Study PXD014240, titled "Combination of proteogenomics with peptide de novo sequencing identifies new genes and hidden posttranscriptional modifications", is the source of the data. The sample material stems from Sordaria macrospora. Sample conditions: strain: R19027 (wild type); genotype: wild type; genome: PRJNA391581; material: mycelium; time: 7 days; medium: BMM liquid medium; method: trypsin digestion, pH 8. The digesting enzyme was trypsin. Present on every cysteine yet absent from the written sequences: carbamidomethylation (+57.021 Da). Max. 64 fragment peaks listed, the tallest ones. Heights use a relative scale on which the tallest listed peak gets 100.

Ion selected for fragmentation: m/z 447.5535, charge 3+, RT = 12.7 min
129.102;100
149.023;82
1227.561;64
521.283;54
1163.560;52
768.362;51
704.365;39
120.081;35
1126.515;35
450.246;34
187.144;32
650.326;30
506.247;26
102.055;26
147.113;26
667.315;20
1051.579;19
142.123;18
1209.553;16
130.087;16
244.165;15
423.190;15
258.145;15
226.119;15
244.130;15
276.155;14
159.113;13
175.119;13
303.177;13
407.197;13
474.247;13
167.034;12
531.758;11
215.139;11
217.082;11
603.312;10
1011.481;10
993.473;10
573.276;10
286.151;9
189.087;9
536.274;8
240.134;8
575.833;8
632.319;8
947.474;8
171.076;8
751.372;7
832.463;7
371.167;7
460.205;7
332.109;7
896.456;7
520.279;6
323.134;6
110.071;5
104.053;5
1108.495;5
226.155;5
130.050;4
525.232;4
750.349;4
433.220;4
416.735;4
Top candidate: ITDDKTMIM(ox)EK [65%] or ITDDKTM(ox)IMEK [30%]
Protein match: Linoleate diol synthase (SMACR_09193, A0A8S9A3N1)
Residues: 123-133
Measured neutral mass: 1339.639 Da
Explained peaks, assuming the first:
102.055: imm(E)
104.053: imm(M)
129.102: y1-H2O
130.087: y1-NH3
147.113: y1
187.144: a2
215.139: b2
258.145: y2-H2O
276.155: y2
332.109: internal-TDD
423.190: y3
460.205: internal-TDDK
474.247: y8-CH4SO++
506.247: y8++
536.274: y4
603.312: y5-CH4SO
667.315: y5
704.365: y6-CH4SO
750.349: y6-H2O
768.362: y6
832.463: y7-CH4SO
896.456: y7
993.473: y8-H2O
1011.481: y8
1108.495: y9-H2O
1126.515: y9
1163.560: y10-CH4SO
1209.553: y10-H2O
1227.561: y10
Looks chimeric with: FKGQETEAFQR (3+), giving y1 175.119, y2 303.177, y3 450.246, y4 521.283, y5 650.326, y6 751.372